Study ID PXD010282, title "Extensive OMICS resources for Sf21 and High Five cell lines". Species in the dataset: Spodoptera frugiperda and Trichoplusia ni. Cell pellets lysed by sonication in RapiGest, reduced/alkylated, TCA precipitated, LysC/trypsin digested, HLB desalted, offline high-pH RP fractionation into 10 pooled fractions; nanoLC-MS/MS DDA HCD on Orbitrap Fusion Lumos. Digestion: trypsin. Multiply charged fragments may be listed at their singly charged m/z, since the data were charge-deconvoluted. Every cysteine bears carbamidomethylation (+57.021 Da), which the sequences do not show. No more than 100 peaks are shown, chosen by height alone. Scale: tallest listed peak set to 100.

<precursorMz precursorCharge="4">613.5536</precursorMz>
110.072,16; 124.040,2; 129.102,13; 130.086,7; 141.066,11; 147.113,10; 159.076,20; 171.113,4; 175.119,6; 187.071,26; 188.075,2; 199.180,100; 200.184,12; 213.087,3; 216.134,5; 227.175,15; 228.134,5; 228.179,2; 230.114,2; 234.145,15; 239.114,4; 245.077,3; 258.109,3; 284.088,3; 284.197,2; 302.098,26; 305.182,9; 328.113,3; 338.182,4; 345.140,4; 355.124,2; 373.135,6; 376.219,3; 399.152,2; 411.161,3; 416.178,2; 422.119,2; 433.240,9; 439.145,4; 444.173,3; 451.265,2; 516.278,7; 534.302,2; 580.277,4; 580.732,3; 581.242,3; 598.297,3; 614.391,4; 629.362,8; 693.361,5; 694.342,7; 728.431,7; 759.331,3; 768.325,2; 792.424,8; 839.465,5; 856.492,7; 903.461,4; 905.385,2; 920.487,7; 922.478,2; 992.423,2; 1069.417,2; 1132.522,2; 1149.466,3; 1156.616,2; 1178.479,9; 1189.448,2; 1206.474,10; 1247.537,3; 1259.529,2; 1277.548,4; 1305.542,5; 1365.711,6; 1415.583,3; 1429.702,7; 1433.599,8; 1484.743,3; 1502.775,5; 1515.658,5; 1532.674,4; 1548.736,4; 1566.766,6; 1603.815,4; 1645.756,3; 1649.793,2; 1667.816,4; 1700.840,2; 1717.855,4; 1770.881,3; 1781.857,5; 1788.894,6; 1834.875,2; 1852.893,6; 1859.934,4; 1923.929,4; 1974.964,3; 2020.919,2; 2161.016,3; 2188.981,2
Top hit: LIGEDAANTHTGDHVQVLM(+15.99)GAASK (0.99)
Formula: C102H167N31O37S
Theoretical neutral mass: 2450.1860 Da
Matched intensity: 75%
Bond coverage: 18 of 23
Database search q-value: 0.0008
Protein's organism: Spodoptera frugiperda
Peak annotations: imm. H 110.072; y1-H2O 129.102; y1-NH3 130.086; int TG-H2O 141.066; y1 147.113; int TG 159.076; int IG 171.113; int GE 187.071; int GE isotope 188.075; a2 199.180; a2 isotope 200.184; y2-H2O 216.134; b2 227.175; int VQ 228.134; b2 isotope 228.179; int AAS 230.114; y2 234.145; int TH 239.114; int ED 245.077; int DAA 258.109; int GED-H2O 284.088; b3 284.197; int GED 302.098; y3 305.182; y7-H2O++ 338.182; int GEDA 373.135; y4 376.219; int HTGD 411.161; y5 433.240; y6-CH4SO 516.278; y6 580.277; y7-CH4SO 629.362; y7 693.361; y8-CH4SO 728.431; y8 792.424; y9-CH4SO 856.492; y9-NH3 903.461; y9 920.487; y11 1156.616; y14-CH4SO 1365.711; y14 1429.702; y15-CH4SO 1502.775; y15 1566.766; y16-CH4SO 1603.815; y16-H2O 1649.793; y16 1667.816; y17-CH4SO 1717.855; y17 1781.857; y18-CH4SO 1788.894; y18-H2O 1834.875; y18 1852.893; y19-CH4SO 1859.934; y19 1923.929; y20-CH4SO 1974.964; y22-CH4SO 2161.016